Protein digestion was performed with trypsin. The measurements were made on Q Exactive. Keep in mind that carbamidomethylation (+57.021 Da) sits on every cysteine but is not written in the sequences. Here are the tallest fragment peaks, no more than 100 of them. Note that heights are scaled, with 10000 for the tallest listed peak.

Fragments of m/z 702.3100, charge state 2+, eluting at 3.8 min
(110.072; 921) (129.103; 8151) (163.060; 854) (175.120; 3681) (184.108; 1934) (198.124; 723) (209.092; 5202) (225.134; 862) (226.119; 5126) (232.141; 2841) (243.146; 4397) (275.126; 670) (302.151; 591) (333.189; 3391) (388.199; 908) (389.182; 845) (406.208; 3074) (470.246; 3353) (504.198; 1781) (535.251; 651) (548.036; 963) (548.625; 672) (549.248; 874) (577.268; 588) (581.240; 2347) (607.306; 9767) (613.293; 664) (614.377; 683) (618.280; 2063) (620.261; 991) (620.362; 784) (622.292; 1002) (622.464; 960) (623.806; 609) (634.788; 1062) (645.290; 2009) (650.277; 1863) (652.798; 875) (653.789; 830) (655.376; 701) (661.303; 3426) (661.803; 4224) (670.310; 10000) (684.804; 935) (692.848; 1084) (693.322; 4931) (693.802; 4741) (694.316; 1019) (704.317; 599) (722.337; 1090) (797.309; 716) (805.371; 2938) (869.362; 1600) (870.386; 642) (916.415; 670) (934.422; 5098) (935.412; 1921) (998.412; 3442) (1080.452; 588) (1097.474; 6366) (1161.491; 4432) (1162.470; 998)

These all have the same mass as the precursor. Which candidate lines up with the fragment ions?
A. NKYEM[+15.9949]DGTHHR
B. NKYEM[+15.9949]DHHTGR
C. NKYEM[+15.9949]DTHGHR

Candidate B: NKYEM[+15.9949]DHHTGR.

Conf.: 99%
Ion assignments: 175.120 -> y1, 232.141 -> y2, 333.189 -> y3, 470.246 -> y4, 607.306 -> y5, 722.337 -> y6, 869.362 -> y7, 998.412 -> y8, 581.240 -> y9++, 645.290 -> y10++, 243.146 -> b2, 406.208 -> b3, 535.251 -> b4, 797.309 -> b6, 704.317 -> y6-H2O, 805.371 -> y7-CH4SO, 1097.474 -> y9-CH4SO, 613.293 -> y10-CH4SO++, 225.134 -> b2-H2O, 226.119 -> b2-NH3, 388.199 -> b3-H2O, 389.182 -> b3-NH3, 670.310 -> precursor-CH4SO++, 693.802 -> precursor-NH3++, 275.126 -> int(HH), 110.072 -> immonium H